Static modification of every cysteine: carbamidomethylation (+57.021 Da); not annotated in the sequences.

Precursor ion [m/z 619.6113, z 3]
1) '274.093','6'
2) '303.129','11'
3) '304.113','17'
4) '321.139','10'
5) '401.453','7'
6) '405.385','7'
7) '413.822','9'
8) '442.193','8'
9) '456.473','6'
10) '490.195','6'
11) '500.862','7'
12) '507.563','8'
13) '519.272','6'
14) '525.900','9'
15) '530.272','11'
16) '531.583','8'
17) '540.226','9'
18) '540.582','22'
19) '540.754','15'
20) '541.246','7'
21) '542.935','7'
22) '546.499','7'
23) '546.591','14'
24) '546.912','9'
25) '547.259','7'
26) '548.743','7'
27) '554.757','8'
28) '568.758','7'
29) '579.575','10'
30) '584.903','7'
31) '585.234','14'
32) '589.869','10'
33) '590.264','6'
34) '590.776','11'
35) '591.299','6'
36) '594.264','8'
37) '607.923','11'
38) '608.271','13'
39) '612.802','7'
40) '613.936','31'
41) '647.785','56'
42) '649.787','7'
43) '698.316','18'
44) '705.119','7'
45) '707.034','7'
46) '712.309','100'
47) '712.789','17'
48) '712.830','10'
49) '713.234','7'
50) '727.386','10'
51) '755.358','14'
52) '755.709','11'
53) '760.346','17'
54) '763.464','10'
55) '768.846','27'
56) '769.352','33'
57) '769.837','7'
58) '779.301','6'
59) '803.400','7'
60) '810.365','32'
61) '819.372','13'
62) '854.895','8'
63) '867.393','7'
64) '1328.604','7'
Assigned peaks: 321.14 (y3), 760.35 (y13^2), 554.76 (b9^2), 590.26 (b10^2), 647.79 (b11^2), 712.31 (b12^2), 768.85 (b13^2), 819.37 (b14^2), 303.13 (y3-H2O), 304.11 (y3-NH3), 810.37 (b14-H2O^2), 867.39 (b15-H2O^2), 613.94 (precursor-NH3^3), 769.35 (b13^2+i)
Matches:
- HAEQERDELADEITNS 90%
PTMs: none
Formula: C74H117N23O33
Monoisotopic mass: 1855.8184 Da
Error: -3.4 ppm
Intensity explained: 45%
Cleavages seen: 7 of 15
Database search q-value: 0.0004
Source protein: Myosin-10 (MYH10, P35580)
Protein positions: 1705-1720
Species: Homo sapiens
Measured neutral mass: 1855.812 Da
Cleavage: one end was not made by the enzyme

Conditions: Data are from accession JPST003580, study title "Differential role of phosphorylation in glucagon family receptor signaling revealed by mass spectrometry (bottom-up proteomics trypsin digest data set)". The sample comes from Homo sapiens. Sample details: strain: FreeStyle 293-F; material: cells; treatment: glucagon (1-29); dose: 1 µM; time: 10 min. Proteins were subjected to digestion with trypsin.